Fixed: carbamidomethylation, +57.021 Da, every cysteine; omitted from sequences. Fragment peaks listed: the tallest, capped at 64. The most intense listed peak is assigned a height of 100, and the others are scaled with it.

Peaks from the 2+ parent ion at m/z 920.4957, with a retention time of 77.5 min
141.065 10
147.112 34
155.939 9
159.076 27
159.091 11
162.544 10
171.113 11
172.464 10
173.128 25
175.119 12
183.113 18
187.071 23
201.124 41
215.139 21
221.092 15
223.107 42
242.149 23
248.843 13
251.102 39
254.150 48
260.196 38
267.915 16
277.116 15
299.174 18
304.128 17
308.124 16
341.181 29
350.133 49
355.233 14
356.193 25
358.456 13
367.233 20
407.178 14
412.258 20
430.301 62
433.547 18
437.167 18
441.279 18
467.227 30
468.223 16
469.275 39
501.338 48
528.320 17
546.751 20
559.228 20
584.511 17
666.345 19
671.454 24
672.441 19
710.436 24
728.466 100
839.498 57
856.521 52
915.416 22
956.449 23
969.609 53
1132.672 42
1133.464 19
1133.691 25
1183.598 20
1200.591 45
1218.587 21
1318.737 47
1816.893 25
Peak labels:
147.112  y1 +K
260.196  y2 +I
430.301  y4 +GL
501.338  y5 +A
728.466  y8 +GGL
856.521  y9 +Q
969.609  y10 +L
1132.672  y11 +Y
1318.737  y13 +GE
159.076  b2 +AS
839.498  y9-NH3
141.065  b2-H2O
254.150  b3-H2O
341.181  b4-H2O
242.149  internal-GLA
308.124  internal-SYG
350.133  internal-YGE
355.233  internal-LAGL
356.193  internal-LQGG
437.167  internal-SYGE
Best hit: ASISYGEYLQGGLAGLIK
Match probability: 99%
Other possibilities: nothing close
Modified residues: none
Chemical formula: C84H134N20O26
Precursor error: -0.5 ppm
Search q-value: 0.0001
Residues the ladder does not order: A1-S2, I3-Y5, G6-E7, G11-L13, G15-L16

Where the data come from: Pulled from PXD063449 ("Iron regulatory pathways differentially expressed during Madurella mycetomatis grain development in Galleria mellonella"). Organism(s): Madurella mycetomatis. Recorded for this sample: strain: MM55; material: mycelia; treatment: iron limitation; time: 7 days; medium: iron-deplete yeast nitrogen base with glucose and glutamine, pH 6.5; extract: SDS lysate, FASP tryptic digest. Proteins were subjected to digestion with trypsin. Mass spectrometer: Q Exactive. Fragmentation method: HCD.